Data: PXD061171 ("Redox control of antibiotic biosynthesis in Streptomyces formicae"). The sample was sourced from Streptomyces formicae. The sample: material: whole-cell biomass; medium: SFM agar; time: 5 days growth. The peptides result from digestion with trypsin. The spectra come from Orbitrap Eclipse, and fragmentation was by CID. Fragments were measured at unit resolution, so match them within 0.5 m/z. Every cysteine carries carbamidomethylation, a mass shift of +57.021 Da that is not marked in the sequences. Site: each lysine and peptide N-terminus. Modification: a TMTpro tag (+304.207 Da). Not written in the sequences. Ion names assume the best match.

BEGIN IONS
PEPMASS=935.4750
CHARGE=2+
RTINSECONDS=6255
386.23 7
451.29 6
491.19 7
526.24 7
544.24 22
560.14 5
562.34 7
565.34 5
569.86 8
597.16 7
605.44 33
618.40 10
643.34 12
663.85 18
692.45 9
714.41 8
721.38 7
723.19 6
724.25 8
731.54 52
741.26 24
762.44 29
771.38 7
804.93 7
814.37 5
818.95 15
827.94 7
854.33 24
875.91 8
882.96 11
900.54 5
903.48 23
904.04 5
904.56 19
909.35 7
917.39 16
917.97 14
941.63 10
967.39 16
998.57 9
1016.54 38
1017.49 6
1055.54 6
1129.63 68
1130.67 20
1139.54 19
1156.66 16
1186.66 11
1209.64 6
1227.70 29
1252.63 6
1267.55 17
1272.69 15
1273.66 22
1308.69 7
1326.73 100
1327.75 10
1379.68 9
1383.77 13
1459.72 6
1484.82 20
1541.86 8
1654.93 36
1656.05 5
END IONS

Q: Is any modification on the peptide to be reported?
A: None to report.

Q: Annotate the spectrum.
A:
597.16 y4
741.26 y6 +GS
854.33 y7 +L
967.39 y8 +L
1308.69 y12
1379.68 y13 +A
491.19 b1 +W
562.34 b2 +A
903.48 b6
1016.54 b7 +L
1129.63 b8 +L
1186.66 b9 +G
1273.66 b10 +S
1459.72 b11 +W
723.19 y6-H2O
724.25 y6-NH3
544.24 b2-H2O
998.57 b7-H2O
1017.49 b7 13C
1130.67 b8 13C

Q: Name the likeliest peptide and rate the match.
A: WAGANVLLGSWDNY (prob. 99%)

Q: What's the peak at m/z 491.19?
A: The ion at m/z 491.19 is b1, corresponding to the first residue (W), charge 1+.